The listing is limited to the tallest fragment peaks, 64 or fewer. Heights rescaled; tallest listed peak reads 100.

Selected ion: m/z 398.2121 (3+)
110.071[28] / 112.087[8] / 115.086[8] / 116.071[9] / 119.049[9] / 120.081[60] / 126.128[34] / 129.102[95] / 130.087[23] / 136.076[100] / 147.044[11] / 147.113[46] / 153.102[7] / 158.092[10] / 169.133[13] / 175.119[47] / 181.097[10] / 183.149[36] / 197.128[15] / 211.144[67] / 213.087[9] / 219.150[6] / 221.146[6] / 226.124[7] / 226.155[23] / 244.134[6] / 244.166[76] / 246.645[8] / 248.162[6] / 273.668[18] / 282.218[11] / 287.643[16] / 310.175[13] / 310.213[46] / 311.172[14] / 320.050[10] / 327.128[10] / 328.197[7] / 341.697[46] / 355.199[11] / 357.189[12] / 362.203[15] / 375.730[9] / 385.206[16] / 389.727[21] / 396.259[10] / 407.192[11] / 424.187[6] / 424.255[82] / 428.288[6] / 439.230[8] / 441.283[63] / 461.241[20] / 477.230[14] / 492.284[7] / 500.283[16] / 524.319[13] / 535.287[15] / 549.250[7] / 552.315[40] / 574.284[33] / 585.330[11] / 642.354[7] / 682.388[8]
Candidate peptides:
* YKDLVPDNTK [almost certain, 99%]
Theoretical neutral mass: 1191.6136 Da | Mass error: +0.8 ppm | Share of listed intensity explained: 32% | Bonds covered: 6 of 9 | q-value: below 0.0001 | Precursor neutral mass: 1191.614 Da
Ion assignments: y2-NH3++ = 116.071 | y1-H2O = 129.102 | y1-NH3 = 130.087 | Imm-Y = 136.076 | y1 = 147.113 | y2 = 248.162 | y5++ = 287.643 | b5++ = 310.175 | internal LVP = 310.213 | internal PDN = 327.128 | y3 = 362.203 | y7-NH3++ = 385.206 | b3 = 407.192 | y4 = 477.230 | y5 = 574.284

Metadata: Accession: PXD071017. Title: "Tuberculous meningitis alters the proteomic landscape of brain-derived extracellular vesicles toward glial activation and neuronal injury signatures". Material from Oryctolagus cuniculus was analysed. The sample: material: brain-derived extracellular vesicles. Peptides were generated by digestion with trypsin. For these measurements the instrument was Orbitrap Exploris 240.